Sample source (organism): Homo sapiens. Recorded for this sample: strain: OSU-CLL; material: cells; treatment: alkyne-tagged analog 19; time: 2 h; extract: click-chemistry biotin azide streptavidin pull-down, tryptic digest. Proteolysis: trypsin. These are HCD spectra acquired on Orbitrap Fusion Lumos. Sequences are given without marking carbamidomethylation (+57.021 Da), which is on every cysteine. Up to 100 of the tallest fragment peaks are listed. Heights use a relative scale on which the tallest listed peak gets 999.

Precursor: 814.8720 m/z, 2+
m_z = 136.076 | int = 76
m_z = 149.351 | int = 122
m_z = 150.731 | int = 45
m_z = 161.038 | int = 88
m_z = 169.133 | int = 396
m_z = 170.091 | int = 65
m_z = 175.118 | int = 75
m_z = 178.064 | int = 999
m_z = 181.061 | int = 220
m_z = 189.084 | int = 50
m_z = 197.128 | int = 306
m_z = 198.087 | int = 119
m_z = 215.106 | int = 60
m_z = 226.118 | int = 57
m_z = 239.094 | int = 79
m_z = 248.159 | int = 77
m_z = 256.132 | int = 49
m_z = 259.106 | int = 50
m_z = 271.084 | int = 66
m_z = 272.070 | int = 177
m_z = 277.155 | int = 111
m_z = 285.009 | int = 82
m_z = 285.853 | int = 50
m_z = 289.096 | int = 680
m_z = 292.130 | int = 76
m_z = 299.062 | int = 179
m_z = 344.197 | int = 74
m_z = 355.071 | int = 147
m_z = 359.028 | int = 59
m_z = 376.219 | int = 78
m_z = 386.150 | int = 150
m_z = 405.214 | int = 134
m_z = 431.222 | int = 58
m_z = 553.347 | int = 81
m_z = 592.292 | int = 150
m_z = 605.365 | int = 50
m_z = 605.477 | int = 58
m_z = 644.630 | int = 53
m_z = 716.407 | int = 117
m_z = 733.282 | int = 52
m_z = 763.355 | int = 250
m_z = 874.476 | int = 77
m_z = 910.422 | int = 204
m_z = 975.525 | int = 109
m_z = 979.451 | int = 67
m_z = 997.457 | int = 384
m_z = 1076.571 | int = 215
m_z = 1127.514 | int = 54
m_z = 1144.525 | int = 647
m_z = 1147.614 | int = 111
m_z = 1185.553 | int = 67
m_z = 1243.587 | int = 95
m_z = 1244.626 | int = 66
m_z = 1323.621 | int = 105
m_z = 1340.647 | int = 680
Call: CQPVFSFGNSEQTK, probability 99%
Elemental formula: C70H105N19O24S | Theoretical neutral mass: 1627.7301 Da | Intensity explained: 55% | Cleavages seen: 9 of 13 | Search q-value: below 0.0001 | Protein match: Nuclear pore complex protein Nup153 (NUP153, P49790) | Protein positions: 1129-1142 | Measured neutral mass: 1627.729 Da
Peaks accounted for:
  289.096 b(2)
  1340.647 y(12)
  1144.525 y(10)
  169.133 internal PV-CO
  997.457 y(9)
  197.128 internal PV
  763.355 y(7)
  910.422 y(8)
  272.070 b(2)-NH3
  386.150 b(3)
  592.292 y(5)
  1323.621 y(12)-NH3
  1243.587 y(11)
  376.219 y(3)
  248.159 y(2)
  292.130 internal SFG
  344.197 internal PVF
  979.451 y(9)-H2O
  271.084 b(2)-H2O
  226.118 internal QP
  1127.514 y(10)-NH3